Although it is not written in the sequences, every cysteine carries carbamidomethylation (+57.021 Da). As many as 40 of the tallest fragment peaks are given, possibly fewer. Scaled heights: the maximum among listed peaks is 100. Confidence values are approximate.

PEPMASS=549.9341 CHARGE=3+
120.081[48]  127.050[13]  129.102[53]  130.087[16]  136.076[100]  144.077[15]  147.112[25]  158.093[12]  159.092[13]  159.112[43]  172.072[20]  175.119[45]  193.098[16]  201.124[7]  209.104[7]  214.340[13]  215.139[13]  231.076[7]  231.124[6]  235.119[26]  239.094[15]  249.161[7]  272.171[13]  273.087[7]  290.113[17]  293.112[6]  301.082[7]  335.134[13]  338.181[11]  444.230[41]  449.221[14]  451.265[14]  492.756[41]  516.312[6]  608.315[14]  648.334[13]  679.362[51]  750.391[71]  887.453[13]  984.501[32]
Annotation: y1 +R at 175.119, y5 at 608.315, y6 +A at 679.362, y7 +A at 750.391, y8 +H at 887.453, y8(2+) at 444.230, y9 +P at 984.501, y9(2+) at 492.756, b2 +NG at 172.072, b3 +Y at 335.134, y1-NH3 at 158.093, y12-H2O(2+) at 648.334, a2 at 144.077, internal LS at 201.124, internal HA at 209.104, internal PH at 235.119, internal YE at 293.112, imm. F at 120.081, imm. Y at 136.076
Shortlist:
1. NGYELSPHAAANFTR: 0.99
Modifications: none
Formula: C72H106N22O23
Precursor error: +0.2 ppm
From protein: Proteasome subunit beta (DPMN_022449, A0A9D4NQJ9)
Taxon: Dreissena polymorpha
Precursor neutral mass: 1646.780 Da
Order not shown by the fragments: N1-G2, E4-S6, A11-T14

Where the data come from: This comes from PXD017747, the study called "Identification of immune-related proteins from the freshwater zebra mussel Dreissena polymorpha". Origin (species): Dreissena polymorpha. The protein sample was treated with trypsin for digestion. Data were collected on Q Exactive HF.